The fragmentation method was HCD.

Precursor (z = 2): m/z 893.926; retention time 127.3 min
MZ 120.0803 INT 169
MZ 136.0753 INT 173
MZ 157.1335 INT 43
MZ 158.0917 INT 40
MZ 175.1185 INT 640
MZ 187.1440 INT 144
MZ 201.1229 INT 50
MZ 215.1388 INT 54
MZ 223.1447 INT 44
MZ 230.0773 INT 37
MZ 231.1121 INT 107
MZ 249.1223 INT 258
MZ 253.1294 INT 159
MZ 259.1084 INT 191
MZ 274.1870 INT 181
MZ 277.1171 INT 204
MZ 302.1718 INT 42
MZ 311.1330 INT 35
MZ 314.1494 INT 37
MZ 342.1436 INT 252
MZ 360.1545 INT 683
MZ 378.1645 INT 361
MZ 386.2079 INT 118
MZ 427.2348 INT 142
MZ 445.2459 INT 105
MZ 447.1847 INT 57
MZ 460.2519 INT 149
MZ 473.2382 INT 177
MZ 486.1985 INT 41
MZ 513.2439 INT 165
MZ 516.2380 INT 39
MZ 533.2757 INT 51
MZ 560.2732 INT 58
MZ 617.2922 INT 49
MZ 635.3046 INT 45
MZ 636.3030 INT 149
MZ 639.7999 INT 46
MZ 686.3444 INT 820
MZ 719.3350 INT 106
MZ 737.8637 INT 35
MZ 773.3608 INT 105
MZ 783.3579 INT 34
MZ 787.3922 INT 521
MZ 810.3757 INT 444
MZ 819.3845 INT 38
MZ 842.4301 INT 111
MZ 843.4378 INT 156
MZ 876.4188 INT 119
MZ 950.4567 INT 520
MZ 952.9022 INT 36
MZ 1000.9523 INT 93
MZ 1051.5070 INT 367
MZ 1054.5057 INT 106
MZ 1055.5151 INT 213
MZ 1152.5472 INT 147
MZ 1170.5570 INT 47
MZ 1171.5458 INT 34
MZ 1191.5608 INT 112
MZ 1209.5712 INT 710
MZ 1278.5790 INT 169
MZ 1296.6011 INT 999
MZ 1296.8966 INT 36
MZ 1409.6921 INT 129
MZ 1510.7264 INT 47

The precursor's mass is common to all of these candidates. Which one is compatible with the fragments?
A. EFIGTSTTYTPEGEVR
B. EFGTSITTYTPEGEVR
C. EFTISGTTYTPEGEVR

It's C: EFTISGTTYTPEGEVR.

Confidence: very high
Ion assignments: 175.1185: y1; 274.1870: y2; 460.2519: y4; 686.3444: y6; 787.3922: y7; 950.4567: y8; 1051.5070: y9; 1152.5472: y10; 1209.5712: y11; 1296.6011: y12; 1409.6921: y13; 1510.7264: y14; 277.1171: b2; 378.1645: b3; 635.3046: b6; 158.0917: y1-NH3; 1191.5608: y11-H2O; 639.7999: y12-H2O++; 259.1084: b2-H2O; 360.1545: b3-H2O; 473.2382: b4-H2O; 560.2732: b5-H2O; 617.2922: b6-H2O; 819.3845: b8-H2O; 249.1223: a2; 187.1440: int TI-CO; 201.1229: int IS; 215.1388: int TI; 302.1718: int TIS; 120.0803: immonium F; 136.0753: immonium Y